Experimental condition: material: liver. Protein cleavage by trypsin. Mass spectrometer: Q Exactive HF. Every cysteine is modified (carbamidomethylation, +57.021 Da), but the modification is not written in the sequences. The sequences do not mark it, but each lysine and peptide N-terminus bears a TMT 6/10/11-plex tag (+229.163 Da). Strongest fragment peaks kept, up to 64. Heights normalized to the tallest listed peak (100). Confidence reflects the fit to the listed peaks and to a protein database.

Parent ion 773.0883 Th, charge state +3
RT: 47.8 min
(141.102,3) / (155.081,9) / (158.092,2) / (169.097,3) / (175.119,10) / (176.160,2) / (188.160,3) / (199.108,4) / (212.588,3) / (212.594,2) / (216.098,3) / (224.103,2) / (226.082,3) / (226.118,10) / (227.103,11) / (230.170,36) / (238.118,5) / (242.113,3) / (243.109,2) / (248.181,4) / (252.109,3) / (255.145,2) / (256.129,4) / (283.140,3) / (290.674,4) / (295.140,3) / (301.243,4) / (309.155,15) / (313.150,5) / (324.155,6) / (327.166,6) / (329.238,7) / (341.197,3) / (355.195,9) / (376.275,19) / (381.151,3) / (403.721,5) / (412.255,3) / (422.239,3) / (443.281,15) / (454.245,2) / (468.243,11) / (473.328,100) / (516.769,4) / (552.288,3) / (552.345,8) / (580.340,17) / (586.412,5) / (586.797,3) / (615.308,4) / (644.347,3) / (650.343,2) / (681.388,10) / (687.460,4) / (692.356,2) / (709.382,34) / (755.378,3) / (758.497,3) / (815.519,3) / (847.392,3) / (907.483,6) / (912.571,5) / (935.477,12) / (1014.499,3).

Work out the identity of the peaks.
y1+ +K (376.275), y2+ +P (473.328), y3+ +I (586.412), y4+ +T (687.460), y5+ +A (758.497), y6+ +G (815.519), y7+ +P (912.571), b1+ +V (329.238), b2+ +N (443.281), b3+ +H (580.340), b3++ (290.674), b4+ +E (709.382), b4++ (355.195), b5++ +P (403.721), b6+ +E (935.477), b6++ (468.243), b7++ +P (516.769), b8++ +A (552.288), b4-NH3+ (692.356), b9-H2O++ (586.797), b10-H2O++ (615.308), a1+ (301.243), a3+ (552.345), a4+ (681.388), a6+ (907.483), PA-CO internal (141.102), PG internal (155.081), PA internal (169.097), EP-CO internal (199.108), ASG internal (216.098), SPG-H2O internal (224.103), PGA internal (226.118), EP internal (227.103), PAS-H2O internal (238.118), SPG internal (242.113), NH internal (252.109), PAS internal (256.129), PASG internal (313.150), PEP internal (324.155), PGAT internal (327.166), NHE internal (381.151), intact tag (230.170)

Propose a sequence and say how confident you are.
- VNHEPEPASGASPGATIPK: 99%

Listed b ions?
b1, b2, b3, b4, b5, b6, b7 and b8.

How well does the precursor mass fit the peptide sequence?
A theoretical m/z of 773.0899 puts the error at -2.1 ppm.

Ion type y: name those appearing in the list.
y1, y2, y3, y4, y5, y6 and y7.